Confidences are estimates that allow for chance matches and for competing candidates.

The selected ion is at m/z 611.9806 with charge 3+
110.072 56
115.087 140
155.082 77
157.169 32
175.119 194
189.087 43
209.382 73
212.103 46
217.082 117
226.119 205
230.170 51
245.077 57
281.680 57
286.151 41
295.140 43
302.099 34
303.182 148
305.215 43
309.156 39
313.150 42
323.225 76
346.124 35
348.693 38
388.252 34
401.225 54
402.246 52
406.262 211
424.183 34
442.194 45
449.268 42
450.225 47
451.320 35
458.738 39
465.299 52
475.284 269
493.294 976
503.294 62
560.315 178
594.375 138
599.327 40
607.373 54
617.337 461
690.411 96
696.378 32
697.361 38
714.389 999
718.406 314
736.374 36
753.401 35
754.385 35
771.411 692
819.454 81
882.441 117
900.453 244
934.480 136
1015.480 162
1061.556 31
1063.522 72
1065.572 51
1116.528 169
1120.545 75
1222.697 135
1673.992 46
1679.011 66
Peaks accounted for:
155.082 internal GP
175.119 y1+
189.087 internal TD-CO
212.103 internal GPG
217.082 internal TD
226.119 internal PQ
245.077 internal DE
286.151 y2-NH3+
295.140 internal SPQ-H2O
302.099 internal DEG
305.215 tag ion
313.150 internal SPQ
346.124 internal TDE
348.693 y7-H2O++
402.246 y3+
406.262 b1+
442.194 internal PQTD
465.299 a2+
475.284 b2-H2O+
493.294 b2+
503.294 y4+
560.315 y5+
599.327 y6-H2O+
617.337 y6+
690.411 a4+
696.378 y7-H2O+
697.361 y7-NH3+
714.389 y7+
718.406 b4+
753.401 y8-H2O+
754.385 y8-NH3+
771.411 y8+
819.454 b5+
882.441 y9-H2O+
900.453 y9+
934.480 b6+
1015.480 y10+
1063.522 b7+
1116.528 y11+
1120.545 b8+
Suggested sequence: [TMTpro]-TSPQTDEGPGGTVQR
Reliability: 0.99
Chemical formula: C69[13C]7H125N21[15N]2O29
Calculated mass: 1832.9189 Da
Error: +0.6 ppm
Share of listed intensity explained: 81%
Bonds covered: 12 of 14
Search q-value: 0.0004
Protein: Endothelin-converting enzyme 2 isoform X1 (ECE2, A0A9F2RB22)
Protein positions: 3-17

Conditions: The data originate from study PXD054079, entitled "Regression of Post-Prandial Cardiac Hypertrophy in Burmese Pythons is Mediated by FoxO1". The material is from Python bivittatus. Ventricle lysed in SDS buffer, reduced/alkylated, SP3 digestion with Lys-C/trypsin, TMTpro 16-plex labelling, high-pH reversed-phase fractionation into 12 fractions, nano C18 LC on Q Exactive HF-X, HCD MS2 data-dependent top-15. The sample: material: heart ventricle tissue; mixed: pooled feeding timepoints (TMT multiplex). enzyme=trypsin. Acquired on Q Exactive HF-X. The software merged each recognised isotope cluster into one peak at charge 1.